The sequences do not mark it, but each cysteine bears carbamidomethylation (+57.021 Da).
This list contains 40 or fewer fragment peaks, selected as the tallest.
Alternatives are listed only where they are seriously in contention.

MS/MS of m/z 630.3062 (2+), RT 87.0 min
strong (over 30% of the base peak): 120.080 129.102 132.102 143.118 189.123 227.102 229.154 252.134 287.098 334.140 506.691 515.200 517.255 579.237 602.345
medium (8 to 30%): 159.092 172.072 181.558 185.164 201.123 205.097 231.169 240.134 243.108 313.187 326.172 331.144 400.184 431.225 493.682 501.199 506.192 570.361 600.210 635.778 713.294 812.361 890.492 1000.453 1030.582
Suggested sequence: DGNIGCLVNGAGL (very high, 99%)
Formula: C51H86N16O19S | Precursor error: +0.2 ppm | From protein: Succinate--CoA ligase [ADP-forming] subunit beta, mitochondrial (SUCLA2, Q9P2R7) | Position in protein: 315-327 | Organism: Homo sapiens | Precursor neutral mass: 1258.598 Da | Order not shown by the fragments: D1-N3, G5-V8, N9-G10
Interpreted peaks: 132.102 = y1 | 189.123 = y2 | 431.225 = y5 | 287.098 = b3 | 400.184 = b4 | 1000.453 = b10 | 600.210 = b6-17 | 713.294 = b7-17 | 812.361 = b8-17 | 243.108 = int NGA | 331.144 = int IGC

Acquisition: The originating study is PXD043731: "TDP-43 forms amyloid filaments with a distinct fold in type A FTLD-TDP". Source organism: Homo sapiens. Enzymatic digestion was performed using chymotrypsin. Fragmentation by HCD; spectra measured on Orbitrap Eclipse.